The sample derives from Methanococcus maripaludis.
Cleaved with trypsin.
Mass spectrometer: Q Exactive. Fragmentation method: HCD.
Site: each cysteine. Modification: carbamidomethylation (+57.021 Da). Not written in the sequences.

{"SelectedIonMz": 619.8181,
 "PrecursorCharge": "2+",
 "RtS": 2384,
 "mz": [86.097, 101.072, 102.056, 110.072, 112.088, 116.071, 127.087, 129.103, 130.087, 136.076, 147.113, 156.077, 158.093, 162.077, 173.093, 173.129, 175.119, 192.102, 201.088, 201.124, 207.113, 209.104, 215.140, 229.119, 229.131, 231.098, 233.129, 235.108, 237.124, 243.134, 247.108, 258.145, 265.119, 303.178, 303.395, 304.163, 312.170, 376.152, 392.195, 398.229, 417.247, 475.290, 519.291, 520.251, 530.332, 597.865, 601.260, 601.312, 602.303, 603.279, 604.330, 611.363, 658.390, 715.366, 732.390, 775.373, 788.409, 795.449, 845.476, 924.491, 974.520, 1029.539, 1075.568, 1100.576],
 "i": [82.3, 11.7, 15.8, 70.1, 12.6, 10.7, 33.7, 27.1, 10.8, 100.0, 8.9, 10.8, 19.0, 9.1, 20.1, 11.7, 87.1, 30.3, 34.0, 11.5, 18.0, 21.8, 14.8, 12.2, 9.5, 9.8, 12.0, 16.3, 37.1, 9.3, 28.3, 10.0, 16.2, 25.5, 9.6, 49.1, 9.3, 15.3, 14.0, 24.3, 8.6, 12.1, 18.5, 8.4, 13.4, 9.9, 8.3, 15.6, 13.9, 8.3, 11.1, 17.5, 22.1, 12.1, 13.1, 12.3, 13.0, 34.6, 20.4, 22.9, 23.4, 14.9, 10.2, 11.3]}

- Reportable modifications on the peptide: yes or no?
  Nope.

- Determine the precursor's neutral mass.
  Multiplying (m/z − 1.00728) by 2 gives a neutral mass of 1237.622 Da.

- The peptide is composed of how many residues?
  Residue count: 10.

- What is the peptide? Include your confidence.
  YTELQESLQK (prob. 99%)

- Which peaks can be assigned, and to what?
  immonium Y = 136.076; immonium L/I = 86.097; a2 = 237.124; b2-H2O = 247.108; y1-H2O = 129.103; y8 = 974.520; y7 = 845.476; b2 = 265.119; immonium E = 102.056; b3-H2O = 376.152; y6 = 732.390; y4 = 475.290; y6-NH3 = 715.366; immonium Q = 101.072; y5 = 604.330; y1-NH3 = 130.087; y9 = 1075.568; y2-NH3 = 258.145; y1 = 147.113
Likely interfering peptide: AEIEHQLLER, 2+, precursor 619.33. Ions: y1 = 175.119; b2 = 201.088; y2 = 304.163; y3 = 417.247; y4 = 530.332; y5 = 658.390; y6 = 795.449; y7 = 924.491